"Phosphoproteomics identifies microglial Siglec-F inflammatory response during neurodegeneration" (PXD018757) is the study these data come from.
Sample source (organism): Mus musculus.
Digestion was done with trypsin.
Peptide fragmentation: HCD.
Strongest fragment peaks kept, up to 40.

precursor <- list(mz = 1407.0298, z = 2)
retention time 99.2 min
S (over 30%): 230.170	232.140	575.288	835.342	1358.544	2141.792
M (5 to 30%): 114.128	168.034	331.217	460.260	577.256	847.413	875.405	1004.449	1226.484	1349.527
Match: (+229.16)-TEDGGWEWS(+79.97)DDEFDEESEEGR 0.90
Mods: a TMT 6/10/11-plex tag on the N-terminus and phosphorylation on S9; Error: -1.8 ppm; Bonds covered: 9 of 20; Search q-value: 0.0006
Fragment assignments: [(230.17, "cleaved tag"), (232.14, "y2"), (331.22, "b1"), (460.26, "b2"), (575.29, "b3"), (577.26, "y5"), (835.34, "y7"), (847.41, "a6"), (875.41, "b6"), (1004.45, "b7"), (1226.48, "y10")]